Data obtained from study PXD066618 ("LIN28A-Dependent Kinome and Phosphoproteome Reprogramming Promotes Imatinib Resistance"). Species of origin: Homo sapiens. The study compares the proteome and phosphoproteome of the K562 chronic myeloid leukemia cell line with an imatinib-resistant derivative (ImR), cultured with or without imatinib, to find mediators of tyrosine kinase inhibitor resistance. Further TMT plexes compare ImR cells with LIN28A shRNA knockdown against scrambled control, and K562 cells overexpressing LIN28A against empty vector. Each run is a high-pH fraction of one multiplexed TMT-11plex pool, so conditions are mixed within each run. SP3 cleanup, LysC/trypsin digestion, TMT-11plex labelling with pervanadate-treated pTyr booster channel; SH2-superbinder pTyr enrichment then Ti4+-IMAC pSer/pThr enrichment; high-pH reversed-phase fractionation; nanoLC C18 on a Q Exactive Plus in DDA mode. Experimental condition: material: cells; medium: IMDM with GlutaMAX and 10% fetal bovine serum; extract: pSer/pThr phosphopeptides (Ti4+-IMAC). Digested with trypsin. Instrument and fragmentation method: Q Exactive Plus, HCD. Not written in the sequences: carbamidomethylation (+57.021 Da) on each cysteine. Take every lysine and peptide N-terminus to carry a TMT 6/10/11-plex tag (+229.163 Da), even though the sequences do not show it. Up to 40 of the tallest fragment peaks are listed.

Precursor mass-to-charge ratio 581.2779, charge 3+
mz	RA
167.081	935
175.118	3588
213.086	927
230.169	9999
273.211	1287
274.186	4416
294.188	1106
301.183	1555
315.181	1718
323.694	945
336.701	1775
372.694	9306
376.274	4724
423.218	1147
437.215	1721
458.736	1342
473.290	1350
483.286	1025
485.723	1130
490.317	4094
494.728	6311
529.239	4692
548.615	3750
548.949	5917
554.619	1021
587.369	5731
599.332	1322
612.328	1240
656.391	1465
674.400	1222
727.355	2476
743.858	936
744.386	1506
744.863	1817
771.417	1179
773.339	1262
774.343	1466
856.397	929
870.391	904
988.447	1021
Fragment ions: 230.169: tag ion; 372.694: b4 2+; 494.728: b6 2+; 548.949: prec-H3PO4 3+ 13C; 587.369: y3; 376.274: y1; 529.239: b7-H3PO4 2+; 490.317: y2; 548.615: prec-H3PO4 3+; 727.355: b4-NH3; 437.215: b5 2+; 315.181: b3 2+; 744.386: b4; 656.391: y4-H3PO4; 473.290: y2-NH3; 612.328: b3-NH3; 771.417: y5-H3PO4; 485.723: b6-H2O 2+; 294.188: y3 2+; 483.286: b2-NH3; 988.447: b6; 856.397: b5-NH3
Interpretation: RNEDEDS(ph)PNK, probability 0.99
Calculated monoisotopic mass: 1740.8086 Da
Bonds covered: 7 of 9
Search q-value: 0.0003
Observed mass: 1740.812 Da